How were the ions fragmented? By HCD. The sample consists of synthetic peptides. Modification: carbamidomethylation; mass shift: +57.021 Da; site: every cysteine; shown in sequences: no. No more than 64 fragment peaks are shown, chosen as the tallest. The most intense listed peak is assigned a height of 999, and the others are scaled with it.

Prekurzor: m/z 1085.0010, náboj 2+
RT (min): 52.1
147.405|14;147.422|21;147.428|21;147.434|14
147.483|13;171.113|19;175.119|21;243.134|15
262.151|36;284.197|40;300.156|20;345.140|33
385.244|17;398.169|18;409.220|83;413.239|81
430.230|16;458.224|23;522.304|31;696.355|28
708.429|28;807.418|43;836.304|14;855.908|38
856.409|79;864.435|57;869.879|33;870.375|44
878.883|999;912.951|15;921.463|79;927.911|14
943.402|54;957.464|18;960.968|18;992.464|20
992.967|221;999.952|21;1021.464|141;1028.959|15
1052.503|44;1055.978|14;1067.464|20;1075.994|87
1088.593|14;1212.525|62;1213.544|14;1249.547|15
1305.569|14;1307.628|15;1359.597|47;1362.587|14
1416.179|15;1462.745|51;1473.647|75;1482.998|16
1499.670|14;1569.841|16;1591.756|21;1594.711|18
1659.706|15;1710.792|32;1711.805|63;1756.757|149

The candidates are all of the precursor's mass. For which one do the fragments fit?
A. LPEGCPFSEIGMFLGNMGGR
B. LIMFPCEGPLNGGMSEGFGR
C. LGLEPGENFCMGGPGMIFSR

LGLEPGENFCMGGPGMIFSR, candidate C.

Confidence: 0.99
Peak annotations: 171.113 -> b2, 175.119 -> y1, 243.134 -> int(LE), 262.151 -> y2, 284.197 -> b3, 300.156 -> int(GLE), 385.244 -> a4, 398.169 -> int(PGEN), 409.220 -> y3, 413.239 -> b4, 522.304 -> y4, 696.355 -> b7, 807.418 -> y7, 864.435 -> y8, 869.879 -> y16-H2O²⁺, 870.375 -> y16-NH3²⁺, 878.883 -> y16²⁺, 921.463 -> y9, 943.402 -> y17²⁺, 957.464 -> b9, 999.952 -> y18²⁺, 1052.503 -> y10, 1075.994 -> parent-H2O²⁺, 1212.525 -> y11, 1305.569 -> b12, 1359.597 -> y12, 1362.587 -> b13, 1473.647 -> y13, 1659.706 -> y15, 1756.757 -> y16